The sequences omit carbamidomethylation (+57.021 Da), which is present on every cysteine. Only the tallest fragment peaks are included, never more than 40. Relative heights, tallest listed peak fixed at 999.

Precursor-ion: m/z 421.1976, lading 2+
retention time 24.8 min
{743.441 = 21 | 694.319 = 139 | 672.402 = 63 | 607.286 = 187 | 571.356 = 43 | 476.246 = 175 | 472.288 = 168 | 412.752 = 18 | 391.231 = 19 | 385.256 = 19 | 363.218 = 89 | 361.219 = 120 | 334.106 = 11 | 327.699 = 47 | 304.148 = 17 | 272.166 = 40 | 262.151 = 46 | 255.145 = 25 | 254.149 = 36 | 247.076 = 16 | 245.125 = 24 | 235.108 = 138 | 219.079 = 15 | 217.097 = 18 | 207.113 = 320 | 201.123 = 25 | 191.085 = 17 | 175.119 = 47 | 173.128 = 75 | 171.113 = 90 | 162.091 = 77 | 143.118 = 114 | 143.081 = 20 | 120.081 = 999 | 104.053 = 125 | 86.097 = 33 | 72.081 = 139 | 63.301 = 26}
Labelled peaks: {"y1 +R": 175.119, "y2 +S": 262.151, "y3 +V": 361.219, "y4 +D": 476.246, "y5 +M": 607.286, "y5(2+)": 304.148, "y6 +S": 694.319, "b2 +FS": 235.108, "y2-17": 245.125, "b2-18": 217.097, "a2": 207.113, "SM-28 internal": 191.085, "SM internal": 219.079, "MD internal": 247.076, "SMD internal": 334.106, "imm(V)": 72.081, "imm(M)": 104.053, "imm(F)": 120.081}
Sequences that fit:
- FSMDVSR [very high, 99%]
Modified residues: none; Theoretical neutral mass: 840.3800 Da; Error: +0.8 ppm; Matched intensity: 71%; Protein match: glutamate dehydrogenase [NAD(P)(+)] (PSYICH_LOCUS13718, A0A9P0D849); Residues: 149-155; Protein's organism: Psylliodes chrysocephalus; Measured neutral mass: 840.381 Da; Order not shown by the fragments: none

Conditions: The origin of the sample is Psylliodes chrysocephalus. Sample conditions: material: whole body, adult females (pool of 4). Digestion protease: trypsin. Fragment spectra were generated by HCD and measured on Q Exactive.